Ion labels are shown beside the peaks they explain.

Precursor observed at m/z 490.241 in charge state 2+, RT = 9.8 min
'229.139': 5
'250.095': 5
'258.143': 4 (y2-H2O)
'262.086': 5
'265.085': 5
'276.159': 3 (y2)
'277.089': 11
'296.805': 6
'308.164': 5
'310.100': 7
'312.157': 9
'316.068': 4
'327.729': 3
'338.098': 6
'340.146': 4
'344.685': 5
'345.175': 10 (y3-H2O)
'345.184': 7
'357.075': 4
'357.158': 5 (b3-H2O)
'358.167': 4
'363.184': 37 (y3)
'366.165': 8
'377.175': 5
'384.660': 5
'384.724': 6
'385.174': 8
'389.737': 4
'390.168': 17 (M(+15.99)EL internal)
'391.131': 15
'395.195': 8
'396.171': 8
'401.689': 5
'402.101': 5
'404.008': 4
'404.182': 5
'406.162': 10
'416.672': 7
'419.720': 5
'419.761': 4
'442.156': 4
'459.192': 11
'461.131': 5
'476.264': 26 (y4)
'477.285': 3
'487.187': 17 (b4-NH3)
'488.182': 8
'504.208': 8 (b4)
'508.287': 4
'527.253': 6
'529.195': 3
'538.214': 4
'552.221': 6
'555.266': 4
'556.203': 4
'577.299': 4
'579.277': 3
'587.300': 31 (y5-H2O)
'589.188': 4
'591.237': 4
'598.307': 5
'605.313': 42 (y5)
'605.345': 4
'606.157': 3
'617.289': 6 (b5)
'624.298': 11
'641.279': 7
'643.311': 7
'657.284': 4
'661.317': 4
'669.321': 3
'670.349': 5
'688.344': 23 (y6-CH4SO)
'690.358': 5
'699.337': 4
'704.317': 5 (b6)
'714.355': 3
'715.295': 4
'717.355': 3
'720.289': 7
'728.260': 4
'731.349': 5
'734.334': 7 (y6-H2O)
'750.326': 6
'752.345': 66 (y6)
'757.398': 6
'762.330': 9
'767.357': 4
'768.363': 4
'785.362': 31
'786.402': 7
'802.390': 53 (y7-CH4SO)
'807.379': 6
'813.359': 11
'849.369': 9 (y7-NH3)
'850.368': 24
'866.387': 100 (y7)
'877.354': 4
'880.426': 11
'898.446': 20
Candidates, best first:
- LNM(+15.99)ELSEK: 0.99
Elemental formula: C40H70N10O16S
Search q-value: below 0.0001
Stretches of unproven order: E7-K8

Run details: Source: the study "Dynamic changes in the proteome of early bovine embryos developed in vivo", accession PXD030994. Sample species: Bos taurus. Sample details: strain: Holstein (donor dams); material: pooled embryos; setting: developed in vivo; time: blastocyst. Cleavage enzyme: trypsin. Note that the instrument was timsTOF Pro.